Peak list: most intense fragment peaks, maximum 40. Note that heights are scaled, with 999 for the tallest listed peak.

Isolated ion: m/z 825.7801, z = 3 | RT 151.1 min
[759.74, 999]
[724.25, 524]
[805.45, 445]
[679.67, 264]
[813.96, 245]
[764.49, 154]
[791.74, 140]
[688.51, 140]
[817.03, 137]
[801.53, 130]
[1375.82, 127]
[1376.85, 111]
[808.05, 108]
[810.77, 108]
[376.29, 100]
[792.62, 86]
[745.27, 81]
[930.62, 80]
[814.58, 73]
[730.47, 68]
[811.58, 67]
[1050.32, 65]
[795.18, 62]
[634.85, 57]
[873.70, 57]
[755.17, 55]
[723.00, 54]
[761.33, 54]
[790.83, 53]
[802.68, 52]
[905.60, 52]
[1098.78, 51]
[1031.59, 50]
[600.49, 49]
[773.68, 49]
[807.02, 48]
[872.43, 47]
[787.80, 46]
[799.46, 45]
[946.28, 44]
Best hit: [+229.1629]-INTQWLLTSGTTEAN[-17.0265]AWK[+229.1629]
Reliability: 40%
Other candidates: anything else, 60%
Observed mass: 2474.318 Da
Peak labels: y_1 = 376.29; y_4 = 730.47; y_5 = 801.53; y_6 = 930.62; y_7 = 1031.59; b_5 = 872.43; b_7 = 1098.78; b_11++ = 723.00; b_12++ = 773.68; b_14++ = 873.70; b_9-H2O++ = 634.85; b_12-H2O++ = 764.49

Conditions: Derived from Mus musculus. Sample details: strain: RAW 264.7; material: macrophage cells; extract: streptavidin enrichment of probe-crosslinked proteins. For digestion, trypsin was used. Note that fragmentation was by CID. MS2 resolution: low (0.5 m/z tolerance).